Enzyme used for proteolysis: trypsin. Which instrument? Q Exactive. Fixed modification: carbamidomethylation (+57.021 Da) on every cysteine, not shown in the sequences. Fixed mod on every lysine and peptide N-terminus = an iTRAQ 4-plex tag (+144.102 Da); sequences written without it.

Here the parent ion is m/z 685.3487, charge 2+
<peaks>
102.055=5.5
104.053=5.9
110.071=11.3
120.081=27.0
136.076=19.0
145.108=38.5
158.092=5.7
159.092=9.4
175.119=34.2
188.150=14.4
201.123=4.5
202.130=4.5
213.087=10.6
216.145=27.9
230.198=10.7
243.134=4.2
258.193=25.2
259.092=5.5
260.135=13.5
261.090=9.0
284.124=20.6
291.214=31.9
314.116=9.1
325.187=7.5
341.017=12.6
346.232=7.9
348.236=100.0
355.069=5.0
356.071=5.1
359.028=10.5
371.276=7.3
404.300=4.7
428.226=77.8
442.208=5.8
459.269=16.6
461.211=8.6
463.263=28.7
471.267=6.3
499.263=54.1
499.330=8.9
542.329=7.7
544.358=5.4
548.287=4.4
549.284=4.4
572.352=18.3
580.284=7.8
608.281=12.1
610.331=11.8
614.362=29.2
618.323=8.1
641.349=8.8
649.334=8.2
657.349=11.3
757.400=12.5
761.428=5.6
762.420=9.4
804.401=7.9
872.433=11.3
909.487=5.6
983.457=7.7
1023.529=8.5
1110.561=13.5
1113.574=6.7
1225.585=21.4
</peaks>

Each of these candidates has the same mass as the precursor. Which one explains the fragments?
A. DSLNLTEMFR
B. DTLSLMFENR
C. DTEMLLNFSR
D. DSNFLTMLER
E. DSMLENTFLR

Best fit: D
b and y ions with a match: 4 for A, 3 for B, 3 for C, 10 for D and 4 for E.

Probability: 99%
What each peak is:
145.108 → whole tag
175.119 → y1
120.081 → imm. F
1110.561 → y9
260.135 → b1
608.281 → b4
762.420 → y6
461.211 → b3
1023.529 → y8
649.334 → y5
804.401 → b6-H2O
580.284 → a4
104.053 → imm. M
158.092 → y1-NH3
909.487 → y7
102.055 → imm. E
548.287 → y4